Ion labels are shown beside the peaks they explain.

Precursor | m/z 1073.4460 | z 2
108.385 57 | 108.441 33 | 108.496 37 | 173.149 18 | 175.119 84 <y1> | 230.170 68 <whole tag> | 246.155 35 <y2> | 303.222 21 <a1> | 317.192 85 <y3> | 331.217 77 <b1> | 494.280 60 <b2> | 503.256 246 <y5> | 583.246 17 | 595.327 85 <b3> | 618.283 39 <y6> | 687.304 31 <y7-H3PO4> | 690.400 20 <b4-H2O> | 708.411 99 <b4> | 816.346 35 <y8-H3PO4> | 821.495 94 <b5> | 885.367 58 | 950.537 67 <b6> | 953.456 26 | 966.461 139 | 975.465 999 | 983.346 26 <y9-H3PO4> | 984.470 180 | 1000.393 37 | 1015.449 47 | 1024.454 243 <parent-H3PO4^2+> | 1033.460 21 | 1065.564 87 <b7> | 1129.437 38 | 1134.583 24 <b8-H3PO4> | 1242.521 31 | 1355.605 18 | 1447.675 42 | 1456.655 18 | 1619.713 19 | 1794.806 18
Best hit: (tmt)-TYTLLEDS(ph)ES(ph)DGEAAR - near certain
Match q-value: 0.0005; Source protein: Pre-mRNA-splicing factor ATP-dependent RNA helicase DHX16 isoform X1 (dhx16, A0AC58HA99); Taxon: Danio rerio; Neutral mass: 2144.877 Da; Order not fixed by the main ion series: S8-S10, G12-E13

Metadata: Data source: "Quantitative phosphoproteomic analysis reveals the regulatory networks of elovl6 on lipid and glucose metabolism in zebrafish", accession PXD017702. Sampled organism(s): Danio rerio. The digesting enzyme was trypsin. Instrument: Q Exactive Plus (fragmentation by HCD).